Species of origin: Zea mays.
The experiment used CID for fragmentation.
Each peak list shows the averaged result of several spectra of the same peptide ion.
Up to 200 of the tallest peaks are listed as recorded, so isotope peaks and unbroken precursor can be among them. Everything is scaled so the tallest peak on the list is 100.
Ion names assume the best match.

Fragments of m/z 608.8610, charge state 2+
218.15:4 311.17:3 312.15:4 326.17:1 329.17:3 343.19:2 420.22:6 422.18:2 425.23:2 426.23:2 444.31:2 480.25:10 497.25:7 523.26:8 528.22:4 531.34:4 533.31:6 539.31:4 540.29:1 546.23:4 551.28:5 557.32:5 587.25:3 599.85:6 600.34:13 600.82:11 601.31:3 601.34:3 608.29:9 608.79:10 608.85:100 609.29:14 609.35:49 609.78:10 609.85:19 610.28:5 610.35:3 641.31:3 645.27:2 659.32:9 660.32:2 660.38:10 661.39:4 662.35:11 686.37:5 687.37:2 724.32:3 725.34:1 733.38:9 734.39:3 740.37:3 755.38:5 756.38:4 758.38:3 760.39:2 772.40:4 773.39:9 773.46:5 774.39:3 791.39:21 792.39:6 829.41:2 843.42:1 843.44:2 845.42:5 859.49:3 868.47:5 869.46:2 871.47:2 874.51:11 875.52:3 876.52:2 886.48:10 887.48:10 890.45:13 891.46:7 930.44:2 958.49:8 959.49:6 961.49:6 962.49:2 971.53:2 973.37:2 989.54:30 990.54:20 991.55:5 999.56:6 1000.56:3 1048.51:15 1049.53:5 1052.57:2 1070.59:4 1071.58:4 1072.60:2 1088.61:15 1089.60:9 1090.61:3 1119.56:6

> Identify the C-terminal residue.
Lysine [K].

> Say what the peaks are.
y2 +AK 218.15, y4 +LI 444.31, y5 +S 531.34, y6 +E 660.38, y7 +I 773.46, y8 +T 874.51, y9 +D 989.54, y10 +V 1088.61, b3 +KVD 343.19, b5 +TI 557.32, b6 +E 686.37, b7 +S 773.39, b8 +L 886.48, b9 +I 999.56, b10 +A 1070.59, y9-18 971.53, y10-17 1071.58, b3-17 326.17, b4-18 426.23, b5-18 539.31, b5-17 540.29, b7-18 755.38, b7-17 756.38, b8-18 868.47, b8-17 869.46, b10-18 1052.57, precursor-18^2 599.85, precursor-17^2 600.34, precursor^2 608.85, precursor^2 iso1 609.35, precursor^2 iso2 609.85, precursor^2 iso3 610.35, y6 iso1 661.39, b6 iso1 687.37, b7 iso1 774.39, y8 iso1 875.52, y8 iso2 876.52, b8 iso1 887.48, y9 iso1 990.54, y9 iso2 991.55, b9 iso1 1000.56, y10-17 iso1 1072.60, y10 iso1 1089.60, y10 iso2 1090.61

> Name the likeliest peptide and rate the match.
KVDTIESLIAK
How sure: high, 99%
Alternatives: none found